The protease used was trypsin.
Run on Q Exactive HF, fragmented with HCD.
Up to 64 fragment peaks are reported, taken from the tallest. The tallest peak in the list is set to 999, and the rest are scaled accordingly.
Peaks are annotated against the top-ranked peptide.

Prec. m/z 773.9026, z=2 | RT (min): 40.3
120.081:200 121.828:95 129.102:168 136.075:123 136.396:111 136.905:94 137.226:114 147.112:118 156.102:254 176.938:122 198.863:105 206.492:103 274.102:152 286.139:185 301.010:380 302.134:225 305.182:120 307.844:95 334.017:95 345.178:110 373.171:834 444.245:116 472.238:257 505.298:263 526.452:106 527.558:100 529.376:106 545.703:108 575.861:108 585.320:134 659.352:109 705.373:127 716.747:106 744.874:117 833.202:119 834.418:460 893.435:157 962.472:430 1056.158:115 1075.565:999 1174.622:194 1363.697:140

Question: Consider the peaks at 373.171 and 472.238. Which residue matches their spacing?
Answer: Taking the difference yields 99.067, in agreement with valine (V), residue mass 99.068.

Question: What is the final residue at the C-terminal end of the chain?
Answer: Lysine (K)

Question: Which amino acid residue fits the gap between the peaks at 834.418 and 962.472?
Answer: Subtraction gives 128.054, which matches the residue mass of glutamine (Q) (128.059).

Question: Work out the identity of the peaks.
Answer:
147.112 → y(1)+ +K
305.182 → y(3)+ +SA
505.298 → y(4)+ +K(lac)
705.373 → y(6)+ +AE
834.418 → y(7)+ +E
962.472 → y(8)+ +Q
1075.565 → y(9)+ +L
1174.622 → y(10)+ +V
302.134 → b(3)+ +VSD
373.171 → b(4)+ +A
472.238 → b(5)+ +V
585.320 → b(6)+ +L
129.102 → y(1)-H2O+
345.178 → a(4)+
444.245 → a(5)+
274.102 → internal SDA
286.139 → internal DAV

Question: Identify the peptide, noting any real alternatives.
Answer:
1. VSDAVLQEAEK(lac)SAK (90%)